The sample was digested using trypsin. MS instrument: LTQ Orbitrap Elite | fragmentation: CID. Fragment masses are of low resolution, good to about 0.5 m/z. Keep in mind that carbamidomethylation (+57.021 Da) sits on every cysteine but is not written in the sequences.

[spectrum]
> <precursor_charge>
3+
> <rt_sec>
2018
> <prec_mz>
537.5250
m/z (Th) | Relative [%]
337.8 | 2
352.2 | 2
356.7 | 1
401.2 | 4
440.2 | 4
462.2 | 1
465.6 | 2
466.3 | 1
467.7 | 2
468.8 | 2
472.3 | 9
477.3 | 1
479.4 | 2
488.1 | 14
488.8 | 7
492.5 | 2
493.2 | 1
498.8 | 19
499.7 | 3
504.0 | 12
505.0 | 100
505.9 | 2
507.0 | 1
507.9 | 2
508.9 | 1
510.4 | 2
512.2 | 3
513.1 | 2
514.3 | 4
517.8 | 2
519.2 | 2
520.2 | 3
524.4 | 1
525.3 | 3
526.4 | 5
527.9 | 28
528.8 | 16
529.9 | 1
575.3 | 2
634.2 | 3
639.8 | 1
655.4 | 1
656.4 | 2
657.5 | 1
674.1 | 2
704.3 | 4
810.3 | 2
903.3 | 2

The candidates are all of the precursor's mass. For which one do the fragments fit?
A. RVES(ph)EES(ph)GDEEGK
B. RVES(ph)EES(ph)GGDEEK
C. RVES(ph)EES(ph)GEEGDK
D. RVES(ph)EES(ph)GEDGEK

RVES(ph)EES(ph)GDEEGK (A).

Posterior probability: 99%
Annotation: 401.2 y7^2, 440.2 b7-H3PO4^2, 505.0 p-H3PO4^3, 517.8 b8^2, 526.4 b9-H3PO4^2, 575.3 b9^2, 634.2 y6, 704.3 b11^2